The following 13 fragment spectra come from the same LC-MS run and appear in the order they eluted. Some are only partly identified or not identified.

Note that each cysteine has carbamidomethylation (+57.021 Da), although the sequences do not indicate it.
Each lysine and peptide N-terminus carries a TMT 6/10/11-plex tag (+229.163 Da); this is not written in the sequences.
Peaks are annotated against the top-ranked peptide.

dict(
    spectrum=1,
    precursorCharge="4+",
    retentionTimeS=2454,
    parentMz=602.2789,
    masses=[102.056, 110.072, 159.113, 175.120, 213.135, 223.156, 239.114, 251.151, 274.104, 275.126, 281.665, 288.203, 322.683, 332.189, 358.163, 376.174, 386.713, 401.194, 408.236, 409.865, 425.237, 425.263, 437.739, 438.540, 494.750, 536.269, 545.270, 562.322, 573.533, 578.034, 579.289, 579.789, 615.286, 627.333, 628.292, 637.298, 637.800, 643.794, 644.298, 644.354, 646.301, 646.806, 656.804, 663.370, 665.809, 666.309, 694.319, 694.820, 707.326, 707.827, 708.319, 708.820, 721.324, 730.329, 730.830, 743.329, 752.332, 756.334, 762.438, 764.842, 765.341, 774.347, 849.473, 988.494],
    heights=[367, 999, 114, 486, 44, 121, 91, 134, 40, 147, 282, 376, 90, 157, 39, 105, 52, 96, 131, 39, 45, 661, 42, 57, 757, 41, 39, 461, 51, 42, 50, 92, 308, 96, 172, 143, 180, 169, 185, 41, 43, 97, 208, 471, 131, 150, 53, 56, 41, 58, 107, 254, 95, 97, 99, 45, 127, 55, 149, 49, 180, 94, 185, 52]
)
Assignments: 175.120 -> y1 +R, 288.203 -> y2 +I, 425.263 -> y3 +H, 213.135 -> y3^2, 562.322 -> y4 +H, 281.665 -> y4^2, 663.370 -> y5 +T, 332.189 -> y5^2, 762.438 -> y6 +V, 849.473 -> y7 +S, 425.237 -> y7^2, 644.354 -> b3 +REE, 322.683 -> b3^2, 386.713 -> b4^2 +Q, 988.494 -> b6 +TD, 494.750 -> b6^2, 408.236 -> y3-NH3, 627.333 -> b3-NH3, 536.269 -> b7-H3PO4^2, 579.789 -> b8-H3PO4^2, 637.298 -> b9-H3PO4^2, 665.809 -> b10-H3PO4^2, 730.329 -> b11-H3PO4^2, 223.156 -> internal-HI-CO, 239.114 -> internal-TH, 251.151 -> internal-HI, 274.104 -> internal-GES, 275.126 -> internal-HH, 358.163 -> internal-THH-H2O, 376.174 -> internal-THH, 102.056 -> immonium E, 110.072 -> immonium H, 637.800 -> b9-H3PO4^2 isotope, 666.309 -> b10-H3PO4^2 isotope, 730.830 -> b11-H3PO4^2 isotope
Peptide matches:
1. REEQTDT(ph)SDGESVTHHIR - 75%
2. REEQTDTS(ph)DGESVTHHIR - 20%
Too few site-determining ions to place the modification firmly.
Neutral mass: 2405.086 Da

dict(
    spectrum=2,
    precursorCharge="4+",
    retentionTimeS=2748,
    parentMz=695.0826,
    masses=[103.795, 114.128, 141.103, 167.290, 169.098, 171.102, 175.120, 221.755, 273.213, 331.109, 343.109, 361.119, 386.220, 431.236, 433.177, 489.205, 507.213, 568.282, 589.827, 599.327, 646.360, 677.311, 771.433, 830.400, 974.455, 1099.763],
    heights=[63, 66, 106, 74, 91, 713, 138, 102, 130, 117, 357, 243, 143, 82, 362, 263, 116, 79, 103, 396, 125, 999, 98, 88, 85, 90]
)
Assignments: 175.120 -> y1 +R, 431.236 -> y5, 599.327 -> y7 +PA, 830.400 -> y9 +CA, 974.455 -> y11 +GS, 771.433 -> b6-H3PO4, 386.220 -> b6-H3PO4^2, 589.827 -> b11-H3PO4^2
Peptide matches:
1. RSTAGS(ph)PPAAAGSGTGPAGSCAPAAGAGR - 70%
2. RS(ph)TAGSPPAAAGSGTGPAGSCAPAAGAGR - 10%
3. RST(ph)AGSPPAAAGSGTGPAGSCAPAAGAGR - 5%
Too few site-determining ions to place the modification firmly.
Neutral mass: 2776.301 Da

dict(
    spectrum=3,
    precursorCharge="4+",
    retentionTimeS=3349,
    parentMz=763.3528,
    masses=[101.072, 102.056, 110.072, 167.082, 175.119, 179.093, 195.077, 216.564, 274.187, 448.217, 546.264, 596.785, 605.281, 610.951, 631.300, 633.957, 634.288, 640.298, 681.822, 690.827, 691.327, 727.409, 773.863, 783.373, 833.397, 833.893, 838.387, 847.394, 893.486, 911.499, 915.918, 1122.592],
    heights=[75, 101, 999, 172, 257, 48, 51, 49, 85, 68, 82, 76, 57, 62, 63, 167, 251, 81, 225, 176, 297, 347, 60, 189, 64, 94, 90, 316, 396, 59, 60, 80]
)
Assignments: 175.119 -> y1 +R, 274.187 -> y2 +V, 727.409 -> y6, 546.264 -> b8^2, 596.785 -> b9^2 +T, 640.298 -> b10^2 +S, 690.827 -> b11^2 +T, 847.394 -> b14^2 +PSE, 915.918 -> b15^2 +H, 610.951 -> b15^3, 893.486 -> y8-H3PO4, 1122.592 -> y11-H3PO4, 631.300 -> b10-H2O^2, 681.822 -> b11-H2O^2, 773.863 -> b13-H2O^2, 838.387 -> b14-H2O^2, 101.072 -> immonium Q, 102.056 -> immonium E, 110.072 -> immonium H
Peptide matches:
1. SRDESASETSTPSEHSAAPS(ph)PQVEVR - 85%
Calculated mass: 3049.3829 Da; Neutral mass: 3049.382 Da; Order not shown by the fragments: S1-E8, P12-E14, S16-S20, P21-E24

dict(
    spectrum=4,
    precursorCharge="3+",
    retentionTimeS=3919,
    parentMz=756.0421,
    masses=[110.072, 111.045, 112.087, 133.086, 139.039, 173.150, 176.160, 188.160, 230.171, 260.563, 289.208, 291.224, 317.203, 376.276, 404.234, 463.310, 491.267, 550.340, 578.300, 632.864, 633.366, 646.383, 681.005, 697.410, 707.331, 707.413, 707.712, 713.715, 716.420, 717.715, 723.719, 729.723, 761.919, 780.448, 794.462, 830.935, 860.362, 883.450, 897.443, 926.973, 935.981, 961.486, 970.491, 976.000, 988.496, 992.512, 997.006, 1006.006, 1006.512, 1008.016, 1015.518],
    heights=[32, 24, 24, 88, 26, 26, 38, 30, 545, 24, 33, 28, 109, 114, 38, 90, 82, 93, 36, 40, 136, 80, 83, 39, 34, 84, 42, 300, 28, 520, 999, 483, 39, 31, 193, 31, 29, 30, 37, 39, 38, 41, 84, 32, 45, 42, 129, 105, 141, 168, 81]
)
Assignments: 376.276 -> y1 +K, 463.310 -> y2 +S, 550.340 -> y3 +S, 697.410 -> y4 +F, 794.462 -> y5 +P, 632.864 -> y9^2, 317.203 -> b1 +S, 404.234 -> b2 +S, 491.267 -> b3 +S, 578.300 -> b4 +S, 289.208 -> a1, 112.087 -> immonium R-NH3, 230.171 -> whole tag
Peptide matches:
1. SSSSS(ph)QESLNRPFSSK - 85%
2. SSSSSQES(ph)LNRPFSSK - 5%
3. SSSS(ph)SQESLNRPFSSK - 5%
Too few site-determining ions to place the modification firmly.
Calculated mass: 2265.1044 Da; Neutral mass: 2265.104 Da; Order not shown by the fragments: S5-E7, S8-R11

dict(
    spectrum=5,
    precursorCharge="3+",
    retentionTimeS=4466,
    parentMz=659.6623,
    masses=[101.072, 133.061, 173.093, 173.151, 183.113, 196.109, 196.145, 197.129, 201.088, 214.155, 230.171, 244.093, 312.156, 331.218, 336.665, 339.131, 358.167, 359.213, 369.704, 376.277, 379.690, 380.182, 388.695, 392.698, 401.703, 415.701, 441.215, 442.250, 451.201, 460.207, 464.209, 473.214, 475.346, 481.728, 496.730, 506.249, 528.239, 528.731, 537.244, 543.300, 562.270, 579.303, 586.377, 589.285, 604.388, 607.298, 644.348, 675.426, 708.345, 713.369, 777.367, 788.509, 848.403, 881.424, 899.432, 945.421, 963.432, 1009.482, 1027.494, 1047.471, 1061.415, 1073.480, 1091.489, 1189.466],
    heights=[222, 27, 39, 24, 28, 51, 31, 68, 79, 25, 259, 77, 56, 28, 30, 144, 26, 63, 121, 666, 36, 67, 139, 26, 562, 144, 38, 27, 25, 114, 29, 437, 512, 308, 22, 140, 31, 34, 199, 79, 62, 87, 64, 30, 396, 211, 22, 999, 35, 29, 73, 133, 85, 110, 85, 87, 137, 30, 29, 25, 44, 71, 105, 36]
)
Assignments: 376.277 -> y1 +K, 475.346 -> y2 +V, 604.388 -> y3 +E, 675.426 -> y4 +A, 788.509 -> y5 +I, 359.213 -> b1 +E, 506.249 -> b2 +M(ox), 607.298 -> b3 +T, 708.345 -> b4 +T, 1061.415 -> b7 +S(ph)AD, 1189.466 -> b8 +Q, 586.377 -> y3-H2O, 442.250 -> b2-CH4SO, 543.300 -> b3-CH4SO, 589.285 -> b3-H2O, 644.348 -> b4-CH4SO, 777.367 -> b5-H3PO4, 848.403 -> b6-H3PO4, 963.432 -> b7-H3PO4, 1091.489 -> b8-H3PO4, 331.218 -> a1, 579.303 -> a3, 173.093 -> internal-AE-CO, 201.088 -> internal-AE, 244.093 -> internal-DQ, 101.072 -> immonium Q, 230.171 -> whole tag
Peptide matches:
1. EM(ox)TTS(ph)ADQIAEVK - 95%
Calculated mass: 1975.9579 Da; Neutral mass: 1975.965 Da; Order not shown by the fragments: S5-D7

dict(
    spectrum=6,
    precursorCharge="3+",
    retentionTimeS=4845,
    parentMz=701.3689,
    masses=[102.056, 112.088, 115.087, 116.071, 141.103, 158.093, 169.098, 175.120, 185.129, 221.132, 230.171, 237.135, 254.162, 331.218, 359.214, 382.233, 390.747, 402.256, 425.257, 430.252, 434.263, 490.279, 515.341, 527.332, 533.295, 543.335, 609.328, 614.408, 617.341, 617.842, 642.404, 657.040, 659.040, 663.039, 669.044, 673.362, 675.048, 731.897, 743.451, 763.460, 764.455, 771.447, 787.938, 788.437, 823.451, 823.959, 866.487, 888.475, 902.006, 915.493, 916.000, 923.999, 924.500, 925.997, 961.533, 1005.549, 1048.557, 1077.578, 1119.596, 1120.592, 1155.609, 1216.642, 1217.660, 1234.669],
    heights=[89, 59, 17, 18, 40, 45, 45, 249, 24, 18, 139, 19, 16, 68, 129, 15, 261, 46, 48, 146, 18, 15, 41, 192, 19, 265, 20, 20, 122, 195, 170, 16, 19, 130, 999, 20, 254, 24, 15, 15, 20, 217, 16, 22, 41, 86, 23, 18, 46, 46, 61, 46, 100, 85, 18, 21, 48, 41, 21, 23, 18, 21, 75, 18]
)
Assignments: 175.120 -> y1 +R, 527.332 -> y5, 390.747 -> y7^2 +PR, 359.214 -> b1 +E, 430.252 -> b2 +A, 543.335 -> b3 +L, 642.404 -> b4 +V, 771.447 -> b5 +E, 1155.609 -> b9, 158.093 -> y1-NH3, 763.460 -> y7-NH3, 382.233 -> y7-NH3^2, 425.257 -> y8-H3PO4^2, 533.295 -> y10-H3PO4^2, 617.341 -> y12-H3PO4^2, 331.218 -> a1, 402.256 -> a2, 515.341 -> a3, 614.408 -> a4, 743.451 -> a5, 141.103 -> internal-PA-CO, 169.098 -> internal-PA, 185.129 -> internal-AL, 254.162 -> internal-PR, 102.056 -> immonium E, 112.088 -> immonium R-NH3, 230.171 -> whole tag
Peptide matches:
1. EALVEPASES(ph)PRPALAR - 98%
Calculated mass: 2101.0772 Da; Neutral mass: 2101.085 Da; Order not shown by the fragments: P6-E9, P11-R12, P13-A16

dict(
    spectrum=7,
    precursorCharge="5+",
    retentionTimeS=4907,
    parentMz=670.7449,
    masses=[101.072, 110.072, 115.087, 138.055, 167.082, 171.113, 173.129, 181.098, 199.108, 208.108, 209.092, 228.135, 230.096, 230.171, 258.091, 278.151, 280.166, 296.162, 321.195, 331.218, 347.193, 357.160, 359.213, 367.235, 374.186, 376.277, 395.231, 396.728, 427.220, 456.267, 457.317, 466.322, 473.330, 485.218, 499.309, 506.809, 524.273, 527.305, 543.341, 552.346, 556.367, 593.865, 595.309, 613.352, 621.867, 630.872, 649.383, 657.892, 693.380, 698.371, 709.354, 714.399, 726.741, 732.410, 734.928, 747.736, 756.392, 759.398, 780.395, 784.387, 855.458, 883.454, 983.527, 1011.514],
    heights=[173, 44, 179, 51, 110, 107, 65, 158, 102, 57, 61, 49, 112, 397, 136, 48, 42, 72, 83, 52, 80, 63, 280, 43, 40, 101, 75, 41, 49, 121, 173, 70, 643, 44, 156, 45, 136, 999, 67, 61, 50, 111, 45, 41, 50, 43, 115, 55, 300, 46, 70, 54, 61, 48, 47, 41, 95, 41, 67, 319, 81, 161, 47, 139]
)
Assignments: 376.277 -> y1 +K, 473.330 -> y2 +P, 780.395 -> y9^2, 359.213 -> b1 +E, 456.267 -> b2 +P, 527.305 -> b3 +A, 784.387 -> b5 +PC, 883.454 -> b6 +V, 1011.514 -> b7 +Q, 556.367 -> y3-H3PO4, 457.317 -> y4-H3PO4^2, 543.341 -> y6-H3PO4^2, 593.865 -> y7-H3PO4^2, 657.892 -> y8-H3PO4^2, 698.371 -> y8-NH3^2, 331.218 -> a1, 499.309 -> a3, 756.392 -> a5, 855.458 -> a6, 171.113 -> internal-PT-CO, 181.098 -> internal-PT-H2O, 199.108 -> internal-PT, 228.135 -> internal-VQ, 230.096 -> internal-PC-CO, 258.091 -> internal-PC, 278.151 -> internal-PPT-H2O, 296.162 -> internal-PPT, 357.160 -> internal-PCV, 395.231 -> internal-PPTV, 427.220 -> internal-PTVE, 485.218 -> internal-PCVQ, 524.273 -> internal-PPTVE, 595.309 -> internal-PPTVEA, 101.072 -> immonium Q, 230.171 -> whole tag
Peptide matches:
1. EPAPCVQPPTVEANAM(ox)QTGDKT(ph)PK - 90%
2. EPAPCVQPPTVEANAM(ox)QT(ph)GDKTPK - 5%
Too few site-determining ions to place the modification firmly.
Calculated mass: 3348.6704 Da; Neutral mass: 3348.688 Da; Order not shown by the fragments: P4-C5, P8-A15, M16-T22

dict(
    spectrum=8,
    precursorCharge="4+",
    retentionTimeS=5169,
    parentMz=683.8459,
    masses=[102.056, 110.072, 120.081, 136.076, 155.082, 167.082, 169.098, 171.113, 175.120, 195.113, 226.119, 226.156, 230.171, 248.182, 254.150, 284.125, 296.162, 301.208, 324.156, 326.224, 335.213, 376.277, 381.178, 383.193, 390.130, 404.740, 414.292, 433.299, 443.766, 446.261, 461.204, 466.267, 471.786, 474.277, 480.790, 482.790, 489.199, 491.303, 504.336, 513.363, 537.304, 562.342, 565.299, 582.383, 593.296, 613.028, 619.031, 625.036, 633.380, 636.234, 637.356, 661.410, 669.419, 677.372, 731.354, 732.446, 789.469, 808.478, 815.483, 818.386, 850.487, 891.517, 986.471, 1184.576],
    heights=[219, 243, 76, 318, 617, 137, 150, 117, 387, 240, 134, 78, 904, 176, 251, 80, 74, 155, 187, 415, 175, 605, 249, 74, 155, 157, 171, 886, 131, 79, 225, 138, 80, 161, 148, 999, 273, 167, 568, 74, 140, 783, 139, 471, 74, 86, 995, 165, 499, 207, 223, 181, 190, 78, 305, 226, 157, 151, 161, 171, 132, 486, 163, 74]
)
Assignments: 376.277 -> y1 +K, 433.299 -> y2 +G, 504.336 -> y3 +A, 633.380 -> y4 +E, 732.446 -> y5 +V, 789.469 -> y6 +G, 443.766 -> y7^2 +P, 731.354 -> b6, 818.386 -> b7 +S, 986.471 -> b9-H3PO4, 1184.576 -> b11-H3PO4, 226.119 -> internal-APG, 254.150 -> internal-PGV, 284.125 -> internal-PEG, 296.162 -> internal-PTP, 324.156 -> internal-PPE, 381.178 -> internal-PPEG, 383.193 -> internal-PGVE, 565.299 -> internal-PPEGLA, 102.056 -> immonium E, 230.171 -> whole tag
Peptide matches:
1. SQGGGDSVS(ph)PTPPEGLAPGVEAGK - 90%
2. SQGGGDSVSPT(ph)PPEGLAPGVEAGK - 5%
Too few site-determining ions to place the modification firmly.
Calculated mass: 2731.3472 Da; Neutral mass: 2731.354 Da; Order not shown by the fragments: S1-D6, V8-A17

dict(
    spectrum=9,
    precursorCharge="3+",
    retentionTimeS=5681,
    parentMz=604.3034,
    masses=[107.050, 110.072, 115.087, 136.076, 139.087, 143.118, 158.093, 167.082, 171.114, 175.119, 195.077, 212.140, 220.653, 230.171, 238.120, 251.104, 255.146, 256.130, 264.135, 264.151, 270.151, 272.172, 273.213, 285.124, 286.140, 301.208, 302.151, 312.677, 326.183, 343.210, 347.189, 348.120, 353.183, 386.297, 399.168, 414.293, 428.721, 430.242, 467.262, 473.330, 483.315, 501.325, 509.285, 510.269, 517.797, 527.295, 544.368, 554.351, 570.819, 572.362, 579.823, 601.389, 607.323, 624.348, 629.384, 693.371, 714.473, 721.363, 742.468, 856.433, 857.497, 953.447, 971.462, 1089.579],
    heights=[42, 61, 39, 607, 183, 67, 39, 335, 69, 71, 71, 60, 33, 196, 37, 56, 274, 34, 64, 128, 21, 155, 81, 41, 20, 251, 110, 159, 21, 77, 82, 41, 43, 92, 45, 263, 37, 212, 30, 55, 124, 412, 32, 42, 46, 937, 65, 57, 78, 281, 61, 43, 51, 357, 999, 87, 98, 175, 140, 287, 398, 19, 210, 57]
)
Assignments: 175.119 -> y1 +R, 272.172 -> y2 +P, 343.210 -> y3 +A, 430.242 -> y4 +S, 527.295 -> y5 +P, 264.151 -> y5^2, 624.348 -> y6 +P, 312.677 -> y6^2, 301.208 -> b1 +A, 414.293 -> b2 +L, 501.325 -> b3 +S, 572.362 -> b4 +A, 629.384 -> b5 +G, 742.468 -> b6 +L, 857.497 -> b7 +D, 158.093 -> y1-NH3, 255.146 -> y2-NH3, 326.183 -> y3-NH3, 509.285 -> y5-H2O, 510.269 -> y5-NH3, 607.323 -> y6-NH3, 693.371 -> y7-H3PO4, 347.189 -> y7-H3PO4^2, 856.433 -> y8-H3PO4, 428.721 -> y8-H3PO4^2, 971.462 -> y9-H3PO4, 483.315 -> b3-H2O, 554.351 -> b4-H2O, 1089.579 -> b9-H3PO4, 273.213 -> a1, 386.297 -> a2, 473.330 -> a3, 544.368 -> a4, 601.389 -> a5, 714.473 -> a6, 143.118 -> internal-GL-CO, 171.114 -> internal-GL, 238.120 -> internal-PSA-H2O, 256.130 -> internal-PSA, 286.140 -> internal-GLD, 353.183 -> internal-PPSA, 136.076 -> immonium Y, 230.171 -> whole tag
Peptide matches:
1. ALSAGLDYS(ph)PPSAPR - 99%
Calculated mass: 1809.8865 Da; Neutral mass: 1809.888 Da; Order not shown by the fragments: Y8-S9

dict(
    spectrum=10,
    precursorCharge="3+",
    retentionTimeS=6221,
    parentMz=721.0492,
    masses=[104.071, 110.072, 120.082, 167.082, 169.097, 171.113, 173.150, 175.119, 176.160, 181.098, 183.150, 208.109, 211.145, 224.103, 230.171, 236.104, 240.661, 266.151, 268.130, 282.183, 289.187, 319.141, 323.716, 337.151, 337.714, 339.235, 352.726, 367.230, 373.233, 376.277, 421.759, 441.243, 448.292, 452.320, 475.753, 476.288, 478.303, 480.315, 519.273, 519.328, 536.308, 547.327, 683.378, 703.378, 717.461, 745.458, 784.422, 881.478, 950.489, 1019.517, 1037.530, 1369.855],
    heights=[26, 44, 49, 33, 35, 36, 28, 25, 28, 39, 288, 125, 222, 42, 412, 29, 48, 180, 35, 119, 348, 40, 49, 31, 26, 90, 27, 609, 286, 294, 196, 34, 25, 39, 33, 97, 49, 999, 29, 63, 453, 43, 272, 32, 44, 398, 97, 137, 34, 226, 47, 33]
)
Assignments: 376.277 -> y1 +K, 536.308 -> y2 +C, 683.378 -> y3 +F, 784.422 -> y4 +T, 881.478 -> y5 +P, 441.243 -> y5^2, 367.230 -> b1 +H, 480.315 -> b2 +I, 240.661 -> b2^2, 289.187 -> b3^2 +P, 337.714 -> b4^2 +P, 745.458 -> b5 +A, 373.233 -> b5^2, 421.759 -> b6^2 +P, 478.303 -> b7^2 +L, 475.753 -> y6-H3PO4^2, 1037.530 -> y7-H3PO4, 339.235 -> a1, 452.320 -> a2, 717.461 -> a5, 169.097 -> internal-PA, 183.150 -> internal-IP-CO, 211.145 -> internal-IP, 266.151 -> internal-PPA, 282.183 -> internal-APL, 476.288 -> internal-PPAPL, 547.327 -> internal-PPAPLA, 110.072 -> immonium H, 120.082 -> immonium F, 230.171 -> whole tag
Peptide matches:
1. HIPPAPLASS(ph)PTFCK - 95%
Calculated mass: 2160.1208 Da; Neutral mass: 2160.126 Da; Order not shown by the fragments: A8-S10

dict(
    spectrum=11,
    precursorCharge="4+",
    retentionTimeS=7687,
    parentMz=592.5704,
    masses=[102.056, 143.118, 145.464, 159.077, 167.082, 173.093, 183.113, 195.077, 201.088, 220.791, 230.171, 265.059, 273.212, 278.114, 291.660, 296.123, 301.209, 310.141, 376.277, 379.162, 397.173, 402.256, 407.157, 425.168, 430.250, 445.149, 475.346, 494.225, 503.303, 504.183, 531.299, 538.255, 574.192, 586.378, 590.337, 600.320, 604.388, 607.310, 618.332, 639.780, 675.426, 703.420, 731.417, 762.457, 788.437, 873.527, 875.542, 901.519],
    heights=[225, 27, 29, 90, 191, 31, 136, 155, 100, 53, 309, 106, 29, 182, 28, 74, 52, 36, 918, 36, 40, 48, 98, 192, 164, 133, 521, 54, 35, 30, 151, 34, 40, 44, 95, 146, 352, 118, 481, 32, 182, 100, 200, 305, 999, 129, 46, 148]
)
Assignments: 376.277 -> y1 +K, 475.346 -> y2 +V, 604.388 -> y3 +E, 675.426 -> y4 +A, 762.457 -> y5 +S, 875.542 -> y6 +I, 301.209 -> b1 +A, 430.250 -> b2 +E, 531.299 -> b3 +T, 618.332 -> b4 +S, 731.417 -> b5 +L, 788.437 -> b6 +G, 901.519 -> b7 +I, 586.378 -> y3-H2O, 600.320 -> b4-H2O, 273.212 -> a1, 402.256 -> a2, 503.303 -> a3, 590.337 -> a4, 703.420 -> a5, 873.527 -> a7, 159.077 -> internal-SA, 173.093 -> internal-AE-CO, 201.088 -> internal-AE, 265.059 -> internal-PS(ph), 102.056 -> immonium E, 230.171 -> whole tag
Peptide matches:
1. AETSLGIPS(ph)PTEISAEVK - 90%
2. AETSLGIPSPT(ph)EISAEVK - 10%
Too few site-determining ions to place the modification firmly.
Calculated mass: 2366.2388 Da; Neutral mass: 2366.252 Da; Order not shown by the fragments: P8-E12

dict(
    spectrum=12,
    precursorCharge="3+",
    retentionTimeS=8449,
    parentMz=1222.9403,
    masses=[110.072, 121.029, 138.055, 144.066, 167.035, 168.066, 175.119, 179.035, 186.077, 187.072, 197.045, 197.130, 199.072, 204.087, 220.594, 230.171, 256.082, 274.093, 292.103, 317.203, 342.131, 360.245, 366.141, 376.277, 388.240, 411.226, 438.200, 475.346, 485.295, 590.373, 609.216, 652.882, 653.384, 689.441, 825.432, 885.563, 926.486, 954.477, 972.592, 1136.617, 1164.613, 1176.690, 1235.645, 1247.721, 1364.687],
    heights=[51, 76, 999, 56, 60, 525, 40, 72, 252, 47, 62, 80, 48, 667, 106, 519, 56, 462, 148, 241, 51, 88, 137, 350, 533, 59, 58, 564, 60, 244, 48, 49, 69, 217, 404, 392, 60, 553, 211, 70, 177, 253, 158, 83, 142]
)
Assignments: 376.277 -> y1 +K, 475.346 -> y2 +V, 590.373 -> y3 +D, 689.441 -> y4 +V, 885.563 -> y6 +PV, 972.592 -> y7 +S, 1176.690 -> y9 +GF, 1247.721 -> y10 +A, 317.203 -> b1 +S, 388.240 -> b2 +A, 485.295 -> b3 +P, 653.384 -> b5 +PA, 825.432 -> b7 +GD, 954.477 -> b8 +E, 1164.613 -> b10 +PL, 1235.645 -> b11 +A, 1364.687 -> b12 +E, 360.245 -> a2, 926.486 -> a8, 1136.617 -> a10, 197.130 -> internal-PV, 342.131 -> internal-DEP, 411.226 -> internal-EPLA, 438.200 -> internal-PPAGD, 230.171 -> whole tag
Peptide matches:
1. SAPPAGDEPLAETESES(ph)EAELAGFSPVVDVK - 40%
2. SAPPAGDEPLAETES(ph)ESEAELAGFSPVVDVK - 40%
3. SAPPAGDEPLAET(ph)ESESEAELAGFSPVVDVK - 15%
Too few site-determining ions to place the modification firmly.
Neutral mass: 3665.799 Da

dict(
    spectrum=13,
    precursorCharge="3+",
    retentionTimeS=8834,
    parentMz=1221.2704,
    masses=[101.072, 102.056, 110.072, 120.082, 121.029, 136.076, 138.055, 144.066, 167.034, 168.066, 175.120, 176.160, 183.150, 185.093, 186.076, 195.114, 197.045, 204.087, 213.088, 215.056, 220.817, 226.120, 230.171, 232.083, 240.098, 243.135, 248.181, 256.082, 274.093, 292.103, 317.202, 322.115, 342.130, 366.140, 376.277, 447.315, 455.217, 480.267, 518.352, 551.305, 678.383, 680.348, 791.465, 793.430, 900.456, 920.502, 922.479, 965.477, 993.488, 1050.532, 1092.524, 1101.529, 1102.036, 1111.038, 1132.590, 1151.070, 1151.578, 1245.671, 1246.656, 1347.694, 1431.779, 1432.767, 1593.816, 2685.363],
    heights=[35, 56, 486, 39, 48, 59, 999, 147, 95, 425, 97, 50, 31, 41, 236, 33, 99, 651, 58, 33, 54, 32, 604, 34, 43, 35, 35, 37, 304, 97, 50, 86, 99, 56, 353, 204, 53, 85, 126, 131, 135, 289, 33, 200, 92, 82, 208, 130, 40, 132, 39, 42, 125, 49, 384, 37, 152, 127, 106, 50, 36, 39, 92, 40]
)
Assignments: 376.277 -> y1 +K, 447.315 -> y2 +A, 518.352 -> y3 +A, 678.383 -> y4 +C, 791.465 -> y5 +L, 920.502 -> y6 +E, 1132.590 -> y8 +PD, 1245.671 -> y9 +L, 1431.779 -> y11 +SV, 317.202 -> b1 +S, 480.267 -> b2 +Y, 551.305 -> b3 +A, 680.348 -> b4 +E, 793.430 -> b5 +I, 922.479 -> b6 +E, 1050.532 -> b7 +Q, 1151.578 -> b8 +T, 1593.816 -> b12, 1246.656 -> b9-H2O, 1347.694 -> b10-H2O, 900.456 -> b14-H3PO4^2, 993.488 -> b16-H3PO4^2, 185.093 -> internal-PD-CO, 213.088 -> internal-PD, 243.135 -> internal-EI, 342.130 -> internal-PDE, 455.217 -> internal-LPDE, 101.072 -> immonium Q, 102.056 -> immonium E, 110.072 -> immonium H, 120.082 -> immonium F, 136.076 -> immonium Y, 230.171 -> whole tag
Peptide matches:
1. SYAEIEQTITLDHS(ph)EGFSVLPDELCAAK - 90%
2. SYAEIEQTIT(ph)LDHSEGFSVLPDELCAAK - 5%
Too few site-determining ions to place the modification firmly.
Calculated mass: 3660.7676 Da; Neutral mass: 3660.789 Da; Order not shown by the fragments: I9-D12, H13-F17, S18-V19, P21-D22

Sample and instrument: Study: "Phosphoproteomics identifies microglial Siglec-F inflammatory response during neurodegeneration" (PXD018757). Species of origin: Mus musculus. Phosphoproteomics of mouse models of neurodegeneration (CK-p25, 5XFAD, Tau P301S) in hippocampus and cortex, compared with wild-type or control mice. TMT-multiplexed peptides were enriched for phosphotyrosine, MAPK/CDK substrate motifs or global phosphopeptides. Urea lysis, trypsin digestion, TMT 6/10-plex labelling, pTyr IP plus IMAC, pSer/pThr motif IP, high-pH fractionation, Fe-NTA; nanoLC-MS/MS on Q Exactive Plus/HF-X Orbitrap, HCD. Sample details: method: TMT labelled, phosphopeptide enrichment, LC-MS/MS. The peptides result from digestion with trypsin. Fragmentation was done with HCD.